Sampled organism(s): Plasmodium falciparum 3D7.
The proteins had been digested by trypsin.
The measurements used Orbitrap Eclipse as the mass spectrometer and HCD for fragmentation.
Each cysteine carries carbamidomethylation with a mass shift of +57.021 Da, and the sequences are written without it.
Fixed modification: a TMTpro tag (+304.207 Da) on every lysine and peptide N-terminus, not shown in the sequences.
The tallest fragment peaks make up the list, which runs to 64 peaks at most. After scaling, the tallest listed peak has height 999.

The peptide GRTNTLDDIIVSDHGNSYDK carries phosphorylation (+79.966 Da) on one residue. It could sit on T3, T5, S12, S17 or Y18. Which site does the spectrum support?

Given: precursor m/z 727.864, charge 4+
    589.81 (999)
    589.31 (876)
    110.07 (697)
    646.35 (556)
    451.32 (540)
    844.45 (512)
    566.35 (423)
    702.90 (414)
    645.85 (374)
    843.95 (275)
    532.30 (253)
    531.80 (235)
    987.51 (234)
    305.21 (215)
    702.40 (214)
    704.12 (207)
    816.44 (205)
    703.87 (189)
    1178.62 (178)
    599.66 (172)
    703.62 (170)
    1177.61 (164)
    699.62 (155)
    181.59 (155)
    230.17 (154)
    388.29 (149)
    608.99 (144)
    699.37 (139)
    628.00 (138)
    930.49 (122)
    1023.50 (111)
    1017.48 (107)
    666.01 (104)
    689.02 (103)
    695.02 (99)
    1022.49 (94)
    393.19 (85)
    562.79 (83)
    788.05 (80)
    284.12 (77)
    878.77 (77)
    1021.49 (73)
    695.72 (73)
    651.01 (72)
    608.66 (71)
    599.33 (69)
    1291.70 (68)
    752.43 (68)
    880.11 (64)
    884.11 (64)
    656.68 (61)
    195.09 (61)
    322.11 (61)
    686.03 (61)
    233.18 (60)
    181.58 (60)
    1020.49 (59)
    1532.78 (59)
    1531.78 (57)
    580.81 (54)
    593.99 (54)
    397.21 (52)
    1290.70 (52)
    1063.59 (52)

S12 fits y4+ at 816.44, y5+ at 930.49 and y6+ at 987.51; the alternative, S17, fails to. y4+ at 816.44, y5+ at 930.49 and y6+ at 987.51: consistent with S12, not with Y18. The evidence from b7++ at 531.80, b8++ at 589.31 and b9++ at 645.85 fits S12 and not T5. The site is S12, that is, GRTNTLDDIIVS[Phospho]DHGNSYDK.

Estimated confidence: confident
Assignments: 451.32 y1+; 566.35 y2+; 816.44 y4+; 930.49 y5+; 987.51 y6+; 562.79 y7++; 531.80 b7++; 1177.61 b8+; 589.31 b8++; 1290.70 b9+; 645.85 b9++; 702.40 b10++; 843.95 b13-H3PO4++; 110.07 imm(H); 305.21 tag ion; 532.30 b7++ iso1; 589.81 b8++ iso1; 646.35 b9++ iso1; 844.45 b13-H3PO4++ iso1; 1178.62 b8+ iso1; 1291.70 b9+ iso1